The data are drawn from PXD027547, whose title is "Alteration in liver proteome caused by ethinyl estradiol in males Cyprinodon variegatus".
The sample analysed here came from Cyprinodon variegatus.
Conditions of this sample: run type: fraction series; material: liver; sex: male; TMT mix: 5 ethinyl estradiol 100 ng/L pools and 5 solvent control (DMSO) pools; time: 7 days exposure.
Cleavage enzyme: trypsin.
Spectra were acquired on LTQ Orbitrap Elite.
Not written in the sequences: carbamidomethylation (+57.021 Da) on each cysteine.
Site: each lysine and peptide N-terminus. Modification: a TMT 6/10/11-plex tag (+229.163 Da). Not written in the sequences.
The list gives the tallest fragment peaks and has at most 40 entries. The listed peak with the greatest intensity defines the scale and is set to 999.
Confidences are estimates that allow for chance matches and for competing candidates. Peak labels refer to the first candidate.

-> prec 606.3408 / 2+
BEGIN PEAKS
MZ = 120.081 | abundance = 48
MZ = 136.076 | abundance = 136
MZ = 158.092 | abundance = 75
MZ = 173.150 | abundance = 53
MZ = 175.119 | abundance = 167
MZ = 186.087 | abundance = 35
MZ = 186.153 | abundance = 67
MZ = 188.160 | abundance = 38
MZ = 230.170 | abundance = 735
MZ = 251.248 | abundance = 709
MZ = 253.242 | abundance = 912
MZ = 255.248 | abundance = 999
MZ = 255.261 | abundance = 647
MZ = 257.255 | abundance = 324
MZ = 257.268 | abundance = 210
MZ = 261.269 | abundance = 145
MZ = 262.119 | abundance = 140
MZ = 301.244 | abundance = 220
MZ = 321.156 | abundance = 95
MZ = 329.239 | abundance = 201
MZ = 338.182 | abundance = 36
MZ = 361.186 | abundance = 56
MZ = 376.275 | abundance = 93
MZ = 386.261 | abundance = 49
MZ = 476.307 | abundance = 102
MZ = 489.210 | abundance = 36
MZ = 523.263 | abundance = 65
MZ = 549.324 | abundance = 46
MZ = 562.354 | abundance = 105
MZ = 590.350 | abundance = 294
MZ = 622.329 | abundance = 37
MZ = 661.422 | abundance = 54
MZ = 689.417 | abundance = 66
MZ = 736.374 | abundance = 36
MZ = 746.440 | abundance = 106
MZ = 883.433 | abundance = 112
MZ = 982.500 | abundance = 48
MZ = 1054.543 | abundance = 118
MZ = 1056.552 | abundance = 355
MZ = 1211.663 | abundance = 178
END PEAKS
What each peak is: 175.119 y1 +R | 338.182 y2 +Y | 523.263 y4 +GQ | 622.329 y5 +V | 736.374 y6 +N | 329.239 b1 +V | 476.307 b2 +F | 590.350 b3 +N | 689.417 b4 +V | 746.440 b5 +G | 158.092 y1-NH3 | 321.156 y2-NH3 | 301.244 a1 | 562.354 a3 | 661.422 a4 | 361.186 internal FNV | 120.081 imm. F | 136.076 imm. Y | 230.170 whole tag
Matches:
- VFNVGQYR - 0.99
Mods: only the fixed ones
Molecular formula: C53[13C]4H87N14[15N]O14
Calculated monoisotopic mass: 1210.6661 Da
Precursor error: +0.7 ppm
Measured neutral mass: 1210.667 Da
Order not shown by the fragments: none